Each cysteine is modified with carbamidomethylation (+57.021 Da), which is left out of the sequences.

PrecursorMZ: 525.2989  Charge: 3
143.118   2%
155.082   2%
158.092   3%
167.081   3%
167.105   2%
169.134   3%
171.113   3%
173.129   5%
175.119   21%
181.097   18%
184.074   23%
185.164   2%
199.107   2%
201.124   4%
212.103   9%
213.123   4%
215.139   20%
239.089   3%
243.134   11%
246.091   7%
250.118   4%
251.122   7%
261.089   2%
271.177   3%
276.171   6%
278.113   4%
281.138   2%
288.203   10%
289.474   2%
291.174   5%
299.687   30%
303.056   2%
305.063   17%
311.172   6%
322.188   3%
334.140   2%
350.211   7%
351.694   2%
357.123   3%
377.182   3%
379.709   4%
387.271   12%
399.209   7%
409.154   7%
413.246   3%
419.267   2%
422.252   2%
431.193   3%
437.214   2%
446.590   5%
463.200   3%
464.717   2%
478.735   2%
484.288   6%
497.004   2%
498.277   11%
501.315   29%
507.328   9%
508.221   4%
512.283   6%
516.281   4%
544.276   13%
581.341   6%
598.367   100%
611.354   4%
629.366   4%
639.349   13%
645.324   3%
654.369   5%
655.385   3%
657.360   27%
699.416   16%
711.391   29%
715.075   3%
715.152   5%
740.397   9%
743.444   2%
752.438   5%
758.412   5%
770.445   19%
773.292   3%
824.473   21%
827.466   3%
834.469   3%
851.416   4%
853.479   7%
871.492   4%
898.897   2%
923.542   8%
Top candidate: GIPMYSIITPNVLR (confidence 0.99)
Modified residues: none
Molecular formula: C72H120N18O19S
Theoretical neutral mass: 1572.8698 Da
Error: +3.2 ppm
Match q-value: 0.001
Order taken from the database: G1-I2, P3-M4, Y5-I8
Matched peaks: 143.12 a2, 158.09 y1-NH3, 171.11 b2, 175.12 y1, 271.18 y2-NH3, 288.20 y2, 291.17 y5-NH3^2+, 299.69 y5^2+, 311.17 int PNV, 350.21 y6^2+, 387.27 y3, 399.21 b4, 484.29 y4-NH3, 501.32 y4, 581.34 y5-NH3, 598.37 y5, 699.42 y6

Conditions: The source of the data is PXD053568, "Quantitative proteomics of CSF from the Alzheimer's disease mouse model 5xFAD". Taxonomy: Mus musculus. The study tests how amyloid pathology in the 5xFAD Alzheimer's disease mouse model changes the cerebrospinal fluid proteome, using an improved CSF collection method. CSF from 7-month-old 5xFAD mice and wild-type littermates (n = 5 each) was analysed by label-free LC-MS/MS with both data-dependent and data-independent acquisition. Sample details: material: cerebrospinal fluid. The proteins underwent trypsin digestion. Note that the data were acquired on Q Exactive HF with HCD fragmentation.